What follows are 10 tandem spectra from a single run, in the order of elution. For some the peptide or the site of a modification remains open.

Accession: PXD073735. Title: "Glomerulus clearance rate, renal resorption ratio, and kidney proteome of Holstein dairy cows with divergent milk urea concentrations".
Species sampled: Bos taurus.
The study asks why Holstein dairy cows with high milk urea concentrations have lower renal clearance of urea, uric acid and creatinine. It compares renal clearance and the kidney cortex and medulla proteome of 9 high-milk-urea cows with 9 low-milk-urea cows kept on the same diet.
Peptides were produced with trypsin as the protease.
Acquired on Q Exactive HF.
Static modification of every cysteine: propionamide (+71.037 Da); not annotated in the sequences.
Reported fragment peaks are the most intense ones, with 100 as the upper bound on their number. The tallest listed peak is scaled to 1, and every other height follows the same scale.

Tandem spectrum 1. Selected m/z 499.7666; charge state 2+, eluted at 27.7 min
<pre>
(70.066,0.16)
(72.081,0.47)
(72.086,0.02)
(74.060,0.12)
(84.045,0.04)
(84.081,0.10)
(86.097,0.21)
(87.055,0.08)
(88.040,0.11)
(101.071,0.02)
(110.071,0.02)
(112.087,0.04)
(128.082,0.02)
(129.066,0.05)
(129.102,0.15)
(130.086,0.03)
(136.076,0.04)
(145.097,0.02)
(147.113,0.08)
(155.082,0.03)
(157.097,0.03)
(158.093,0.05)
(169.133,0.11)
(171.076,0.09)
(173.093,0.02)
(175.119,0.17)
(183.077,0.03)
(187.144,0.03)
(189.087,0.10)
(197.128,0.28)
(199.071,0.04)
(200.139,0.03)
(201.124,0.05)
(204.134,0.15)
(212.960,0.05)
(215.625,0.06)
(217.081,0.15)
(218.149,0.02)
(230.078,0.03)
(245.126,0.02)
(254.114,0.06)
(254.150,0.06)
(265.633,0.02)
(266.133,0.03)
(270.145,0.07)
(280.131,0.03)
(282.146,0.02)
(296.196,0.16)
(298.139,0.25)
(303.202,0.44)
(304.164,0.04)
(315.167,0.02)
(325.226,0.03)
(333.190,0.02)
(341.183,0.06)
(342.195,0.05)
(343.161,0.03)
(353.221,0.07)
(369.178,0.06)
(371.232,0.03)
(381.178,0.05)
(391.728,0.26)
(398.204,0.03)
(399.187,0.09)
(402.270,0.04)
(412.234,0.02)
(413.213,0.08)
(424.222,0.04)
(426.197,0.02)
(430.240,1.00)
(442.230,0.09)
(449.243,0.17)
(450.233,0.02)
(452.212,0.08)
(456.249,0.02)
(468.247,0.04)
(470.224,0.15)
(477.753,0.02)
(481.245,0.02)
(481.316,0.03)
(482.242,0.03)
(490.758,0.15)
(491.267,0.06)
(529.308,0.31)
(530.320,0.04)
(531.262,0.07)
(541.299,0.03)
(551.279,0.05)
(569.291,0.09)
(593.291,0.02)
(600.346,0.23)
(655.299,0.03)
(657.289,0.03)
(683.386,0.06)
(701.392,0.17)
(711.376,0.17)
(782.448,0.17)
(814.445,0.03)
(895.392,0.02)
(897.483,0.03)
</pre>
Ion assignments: no assignments
Match: not identified

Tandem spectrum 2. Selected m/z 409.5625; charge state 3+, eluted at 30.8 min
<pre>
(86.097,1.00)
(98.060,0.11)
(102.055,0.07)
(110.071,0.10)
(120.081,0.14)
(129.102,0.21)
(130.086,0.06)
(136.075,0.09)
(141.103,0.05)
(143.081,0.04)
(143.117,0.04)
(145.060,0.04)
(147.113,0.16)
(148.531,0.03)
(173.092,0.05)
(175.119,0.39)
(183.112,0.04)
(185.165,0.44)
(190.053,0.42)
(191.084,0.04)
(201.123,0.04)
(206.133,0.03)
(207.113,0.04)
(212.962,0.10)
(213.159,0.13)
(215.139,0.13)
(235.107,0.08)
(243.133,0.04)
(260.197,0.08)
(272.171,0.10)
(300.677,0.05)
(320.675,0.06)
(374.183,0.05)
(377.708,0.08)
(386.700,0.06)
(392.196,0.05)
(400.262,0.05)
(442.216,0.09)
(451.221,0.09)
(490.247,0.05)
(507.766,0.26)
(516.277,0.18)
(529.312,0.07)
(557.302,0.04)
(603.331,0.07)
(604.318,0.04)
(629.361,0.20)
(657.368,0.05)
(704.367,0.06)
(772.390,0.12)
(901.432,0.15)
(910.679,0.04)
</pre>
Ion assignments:
86.097  immonium L/I
102.055  immonium E
175.119  y1
185.165  a2
213.159  b2
215.139  int IE-CO
243.133  int IE
272.171  y2
320.675  y5-NH3^2
386.700  y6^2
400.262  y3
442.216  y7-H2O^2
451.221  y7^2
507.766  y8^2
529.312  y4
557.302  y9^2
657.368  y5
772.390  y6
901.432  y7
Match: LVIEN(+0.98)QEKPR
Confidence: 98%
Molecular formula: C53H91N15O18; Monoisotopic mass: 1225.6667 Da; Share of listed intensity explained: 54%; Organism: Bos taurus; Residues whose order the peaks leave open: none

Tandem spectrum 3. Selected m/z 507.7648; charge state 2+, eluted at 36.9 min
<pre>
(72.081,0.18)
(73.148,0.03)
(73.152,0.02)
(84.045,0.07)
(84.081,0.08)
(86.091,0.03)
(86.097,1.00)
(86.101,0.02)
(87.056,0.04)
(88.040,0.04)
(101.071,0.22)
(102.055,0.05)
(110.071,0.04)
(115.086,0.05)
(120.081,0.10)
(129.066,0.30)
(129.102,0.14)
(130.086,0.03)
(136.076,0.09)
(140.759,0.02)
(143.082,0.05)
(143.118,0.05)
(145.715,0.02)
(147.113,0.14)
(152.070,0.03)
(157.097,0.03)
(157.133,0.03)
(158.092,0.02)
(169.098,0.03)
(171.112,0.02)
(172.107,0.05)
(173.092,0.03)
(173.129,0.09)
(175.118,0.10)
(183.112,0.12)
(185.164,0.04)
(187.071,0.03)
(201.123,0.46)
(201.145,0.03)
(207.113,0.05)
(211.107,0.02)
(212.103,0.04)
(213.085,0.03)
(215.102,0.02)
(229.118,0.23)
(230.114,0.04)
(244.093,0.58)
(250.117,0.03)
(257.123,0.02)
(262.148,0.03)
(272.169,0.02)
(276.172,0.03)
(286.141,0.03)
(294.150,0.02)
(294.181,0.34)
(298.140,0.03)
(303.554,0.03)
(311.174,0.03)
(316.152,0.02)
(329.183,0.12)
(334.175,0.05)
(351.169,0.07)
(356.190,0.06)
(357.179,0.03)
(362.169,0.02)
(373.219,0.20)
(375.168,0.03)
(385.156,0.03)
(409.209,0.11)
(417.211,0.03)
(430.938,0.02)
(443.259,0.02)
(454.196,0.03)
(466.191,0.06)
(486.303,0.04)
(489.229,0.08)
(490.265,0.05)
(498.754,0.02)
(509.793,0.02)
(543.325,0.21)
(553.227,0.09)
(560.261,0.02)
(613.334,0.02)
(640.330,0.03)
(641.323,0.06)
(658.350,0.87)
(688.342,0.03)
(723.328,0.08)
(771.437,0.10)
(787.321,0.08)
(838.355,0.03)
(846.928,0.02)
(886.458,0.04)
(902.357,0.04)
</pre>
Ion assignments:
86.097  immonium L/I
88.040  immonium D
101.071  a2
129.066  b2
143.118  int GL-CO
158.092  y1-NH3
171.112  int GL
175.118  y1
187.071  int AD
201.123  int DI-CO
229.118  int DI
244.093  b3
272.169  y5^2
276.172  y2
286.141  int IN(+0.98)G
329.183  a4
356.190  y3-NH3
357.179  b4
373.219  y3
454.196  b5-H2O
486.303  y4
498.754  p-H2O^2
543.325  y5
641.323  y6-NH3
658.350  y6
771.437  y7
886.458  y8
Match: GADIN(+0.98)GLPTR
Confidence: 99%
Molecular formula: C42H71N13O16; Monoisotopic mass: 1013.5142 Da; Share of listed intensity explained: 59%; Residues whose order the peaks leave open: G1-A2

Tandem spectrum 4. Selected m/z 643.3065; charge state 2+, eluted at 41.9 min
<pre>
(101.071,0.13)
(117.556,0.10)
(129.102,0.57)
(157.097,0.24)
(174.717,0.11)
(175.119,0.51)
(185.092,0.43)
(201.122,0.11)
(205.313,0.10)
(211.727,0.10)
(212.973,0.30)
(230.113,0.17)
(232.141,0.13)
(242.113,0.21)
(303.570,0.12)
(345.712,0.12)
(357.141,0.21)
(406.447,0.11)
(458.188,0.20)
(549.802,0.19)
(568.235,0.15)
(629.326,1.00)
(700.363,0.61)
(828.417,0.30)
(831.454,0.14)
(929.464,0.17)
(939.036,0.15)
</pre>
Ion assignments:
101.071  immonium Q
157.097  a2
175.119  y1
185.092  b2
230.113  int TQ
242.113  b3
357.141  b4
458.188  b5
568.235  b6-H2O
629.326  y5
700.363  y6
828.417  y7
929.464  y8
Match: (+27.99)-GVGDTQAPEIDR
Confidence: 90%
Molecular formula: C52H84N16O22; Monoisotopic mass: 1284.5946 Da; Share of listed intensity explained: 65%; Organism: Bos taurus; Residues whose order the peaks leave open: G1-V2, P8-D11

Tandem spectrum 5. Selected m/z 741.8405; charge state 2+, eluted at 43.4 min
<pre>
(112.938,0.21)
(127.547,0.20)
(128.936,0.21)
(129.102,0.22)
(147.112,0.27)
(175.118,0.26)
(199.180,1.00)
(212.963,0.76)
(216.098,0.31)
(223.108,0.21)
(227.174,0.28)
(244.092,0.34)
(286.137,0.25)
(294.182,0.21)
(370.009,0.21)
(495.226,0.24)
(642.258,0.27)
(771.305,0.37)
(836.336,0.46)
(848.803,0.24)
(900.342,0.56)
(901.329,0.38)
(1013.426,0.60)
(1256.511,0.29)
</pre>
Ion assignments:
129.102  y1-H2O
147.112  y1
199.180  a2
216.098  int NE-CO
227.174  b2
244.092  int NE
495.226  y5
642.258  y6
771.305  y7
900.342  y8
1013.426  y9
1256.511  y11
Match: LINEIEEM(+15.99)GGM(+31.99)AK
Confidence: 85%
Molecular formula: C60H103N15O24S2; Monoisotopic mass: 1481.6742 Da; Share of listed intensity explained: 57%; Organism: Bos taurus; Residues whose order the peaks leave open: N3-E4, G9-A12

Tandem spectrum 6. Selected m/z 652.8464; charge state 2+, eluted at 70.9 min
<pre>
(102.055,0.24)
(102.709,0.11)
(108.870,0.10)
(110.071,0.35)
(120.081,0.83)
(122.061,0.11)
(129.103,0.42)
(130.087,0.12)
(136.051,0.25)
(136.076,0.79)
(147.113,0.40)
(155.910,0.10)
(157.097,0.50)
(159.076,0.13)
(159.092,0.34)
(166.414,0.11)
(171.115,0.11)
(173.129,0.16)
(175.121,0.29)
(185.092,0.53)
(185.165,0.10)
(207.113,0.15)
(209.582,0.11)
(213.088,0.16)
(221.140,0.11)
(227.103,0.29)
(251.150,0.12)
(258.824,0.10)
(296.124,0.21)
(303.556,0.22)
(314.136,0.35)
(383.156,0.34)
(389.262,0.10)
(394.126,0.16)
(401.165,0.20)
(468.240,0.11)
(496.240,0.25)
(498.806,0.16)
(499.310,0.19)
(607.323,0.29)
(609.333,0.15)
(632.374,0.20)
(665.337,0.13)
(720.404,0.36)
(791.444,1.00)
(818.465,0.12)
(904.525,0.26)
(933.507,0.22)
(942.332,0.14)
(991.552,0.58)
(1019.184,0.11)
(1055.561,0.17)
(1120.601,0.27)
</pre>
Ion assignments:
102.055  immonium E
157.097  a2
159.092  immonium W
175.121  y1
185.092  b2
227.103  int PE
296.124  b3-H2O
314.136  b3
383.156  b4-H2O
401.165  b4
496.240  b5-H2O
607.323  y4
609.333  y10^2
720.404  y5
791.444  y6
904.525  y7
991.552  y8
1120.601  y9
Match: SPESIALIW(+3.99)ER
Confidence: 85%
Molecular formula: C58H93N15O19; Monoisotopic mass: 1303.6772 Da; Share of listed intensity explained: 48%; Residues whose order the peaks leave open: I8-E10

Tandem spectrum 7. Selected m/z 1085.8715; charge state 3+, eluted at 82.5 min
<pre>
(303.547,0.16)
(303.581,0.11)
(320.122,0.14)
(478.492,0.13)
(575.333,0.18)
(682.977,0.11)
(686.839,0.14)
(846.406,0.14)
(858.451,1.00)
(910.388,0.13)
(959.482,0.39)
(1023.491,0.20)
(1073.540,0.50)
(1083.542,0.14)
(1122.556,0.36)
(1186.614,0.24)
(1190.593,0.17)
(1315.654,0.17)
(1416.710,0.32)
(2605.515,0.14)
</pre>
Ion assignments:
575.333  y4
846.406  b8-CH4SO
858.451  y7
959.482  y8
1023.491  b9
1073.540  y9
1122.556  b10
1186.614  y10
1190.593  b22-NH3^2
1315.654  y11
1416.710  y12
Match: VM(+15.99)PHTEAQIVNTETGTLTELNTPGELCIR with an M+1 precursor
Confidence: 75%
Also possible: VMPH(+15.99)TEAQIVNTETGTLTELNTPGELCIR with an M+1 precursor [5%]; VM(+15.99)PHTEAQIVN(+0.98)TETGTLTELNTPGELCIR [5%]
Organism: Bos taurus

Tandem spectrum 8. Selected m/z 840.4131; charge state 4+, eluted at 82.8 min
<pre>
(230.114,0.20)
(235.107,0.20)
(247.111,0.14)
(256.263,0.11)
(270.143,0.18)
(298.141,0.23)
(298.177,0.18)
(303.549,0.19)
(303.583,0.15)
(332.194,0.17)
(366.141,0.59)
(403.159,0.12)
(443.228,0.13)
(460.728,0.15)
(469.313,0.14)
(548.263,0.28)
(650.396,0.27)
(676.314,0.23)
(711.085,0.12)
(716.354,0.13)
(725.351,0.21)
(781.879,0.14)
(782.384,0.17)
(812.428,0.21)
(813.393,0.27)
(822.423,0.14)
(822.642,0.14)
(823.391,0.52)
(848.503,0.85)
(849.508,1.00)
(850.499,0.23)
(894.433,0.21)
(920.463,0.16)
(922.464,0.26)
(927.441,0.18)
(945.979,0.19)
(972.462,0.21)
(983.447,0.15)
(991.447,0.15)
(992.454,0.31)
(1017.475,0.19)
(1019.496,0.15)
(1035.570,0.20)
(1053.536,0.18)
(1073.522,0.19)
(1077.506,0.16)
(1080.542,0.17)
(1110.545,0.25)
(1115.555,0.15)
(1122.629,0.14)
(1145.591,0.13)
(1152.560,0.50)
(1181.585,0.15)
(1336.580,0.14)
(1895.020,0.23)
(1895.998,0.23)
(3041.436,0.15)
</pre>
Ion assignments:
298.141  int PEA
332.194  y3
443.228  y4-H2O
460.728  b11-H2O^2
548.263  y5
676.314  y6
716.354  b16-H2O^2
725.351  b16^2
781.879  b17^2
782.384  b17^2 M+1
822.423  b18-H2O^2
823.391  y7
920.463  b11-H2O
922.464  y8
1110.545  y10
1115.555  b23-NH3^2
1152.560  b13
1181.585  y11
Match: AGGAHLSVSGTVDPEALVQEEQASTVFQSEQGK with an M+2 precursor
Confidence: 90%
Molecular formula: C142H226N40O54; Monoisotopic mass: 3355.6168 Da; Share of listed intensity explained: 31%; Organism: Bos taurus; Residues whose order the peaks leave open: A1-D13, P14-A16, V18-Q22, S24-T25, S29-E30, Q31-K33

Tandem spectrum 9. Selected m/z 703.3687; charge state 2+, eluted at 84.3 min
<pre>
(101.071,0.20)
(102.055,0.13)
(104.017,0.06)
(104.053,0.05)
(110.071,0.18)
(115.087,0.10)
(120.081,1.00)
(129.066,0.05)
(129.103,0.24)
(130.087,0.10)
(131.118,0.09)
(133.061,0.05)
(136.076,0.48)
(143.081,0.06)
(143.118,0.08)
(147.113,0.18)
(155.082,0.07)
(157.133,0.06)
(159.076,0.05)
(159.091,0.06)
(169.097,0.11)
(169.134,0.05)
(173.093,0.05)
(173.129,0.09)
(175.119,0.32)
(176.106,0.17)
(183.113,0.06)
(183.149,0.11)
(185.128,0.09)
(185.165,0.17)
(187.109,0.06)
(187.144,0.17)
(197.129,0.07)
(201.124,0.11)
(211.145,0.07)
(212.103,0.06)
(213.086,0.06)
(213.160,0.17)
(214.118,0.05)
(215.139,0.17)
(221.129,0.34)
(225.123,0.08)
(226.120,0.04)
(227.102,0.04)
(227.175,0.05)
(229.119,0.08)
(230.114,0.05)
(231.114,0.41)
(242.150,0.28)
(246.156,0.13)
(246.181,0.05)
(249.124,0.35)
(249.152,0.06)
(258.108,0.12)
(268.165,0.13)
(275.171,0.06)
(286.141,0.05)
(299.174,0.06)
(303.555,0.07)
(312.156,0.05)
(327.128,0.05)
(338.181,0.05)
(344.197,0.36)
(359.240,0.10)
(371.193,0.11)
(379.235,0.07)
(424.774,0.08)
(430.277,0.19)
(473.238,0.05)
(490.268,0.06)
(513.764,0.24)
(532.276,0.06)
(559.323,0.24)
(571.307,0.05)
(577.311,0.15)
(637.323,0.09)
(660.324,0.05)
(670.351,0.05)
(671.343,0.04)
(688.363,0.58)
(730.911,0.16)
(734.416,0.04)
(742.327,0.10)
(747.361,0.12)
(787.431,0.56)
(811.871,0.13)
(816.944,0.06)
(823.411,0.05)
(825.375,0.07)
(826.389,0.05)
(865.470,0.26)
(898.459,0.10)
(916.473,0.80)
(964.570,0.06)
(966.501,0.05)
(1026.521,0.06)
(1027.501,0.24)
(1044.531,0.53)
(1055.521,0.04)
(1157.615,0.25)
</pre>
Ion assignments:
101.071  immonium Q
102.055  immonium E
120.081  immonium F
157.133  int AL-CO
175.119  y1
185.128  int AL
187.144  int TL-CO
197.129  int TL-H2O
201.124  int EV-CO
215.139  int TL
221.129  a2
229.119  int EV
230.114  int QE-CO
231.114  b2-H2O
242.150  int LQ
246.156  y2
249.124  b2
258.108  int QE
344.197  b3-H2O
359.240  y3
371.193  int LQE
430.277  y4
473.238  b4-NH3
490.268  b4
513.764  y9-H2O^2
559.323  y5
670.351  y6-H2O
671.343  y6-NH3
688.363  y6
787.431  y7
898.459  y8-H2O
916.473  y8
1026.521  y9-H2O
1027.501  y9-NH3
1044.531  y9
1157.615  y10
Match: FTLQEVEEALAR
Confidence: 99%
Molecular formula: C62H100N16O21; Monoisotopic mass: 1404.7249 Da; Share of listed intensity explained: 60%; Organism: Bos taurus; Specificity: one end was not made by the enzyme; Residues whose order the peaks leave open: F1-T2

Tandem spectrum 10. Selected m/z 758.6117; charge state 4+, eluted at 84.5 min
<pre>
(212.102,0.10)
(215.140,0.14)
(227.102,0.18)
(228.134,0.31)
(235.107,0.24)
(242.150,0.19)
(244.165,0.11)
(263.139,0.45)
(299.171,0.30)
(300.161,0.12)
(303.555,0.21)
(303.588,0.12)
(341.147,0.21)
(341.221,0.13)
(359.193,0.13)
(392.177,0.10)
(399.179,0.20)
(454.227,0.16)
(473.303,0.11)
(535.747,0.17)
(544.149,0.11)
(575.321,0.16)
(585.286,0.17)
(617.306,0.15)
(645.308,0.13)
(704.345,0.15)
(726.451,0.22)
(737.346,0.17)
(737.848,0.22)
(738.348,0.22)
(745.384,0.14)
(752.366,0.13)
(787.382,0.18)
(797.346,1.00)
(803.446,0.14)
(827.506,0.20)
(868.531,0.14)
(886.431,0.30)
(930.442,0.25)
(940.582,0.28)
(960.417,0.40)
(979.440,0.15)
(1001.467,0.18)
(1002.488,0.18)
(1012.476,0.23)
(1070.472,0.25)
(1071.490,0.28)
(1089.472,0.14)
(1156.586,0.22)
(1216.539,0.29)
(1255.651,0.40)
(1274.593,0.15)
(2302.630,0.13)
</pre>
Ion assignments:
242.150  int AAV
299.171  int VQA
399.179  y7^2
617.306  b5
704.345  b6
797.346  y7
930.442  b8
960.417  y8
1001.467  b9
1070.472  y9-H2O
1274.593  b11
Match: YPGWLSPEACVQAVQAAVQYPYDMGSK with an M+2 precursor
Confidence: 85%
Molecular formula: C137H201N33O41S2; Monoisotopic mass: 3028.4099 Da; Share of listed intensity explained: 29%; Organism: Bos taurus; Residues whose order the peaks leave open: Y1-L5, P7-E8, C10-V11, Q12-Q19, P21-K27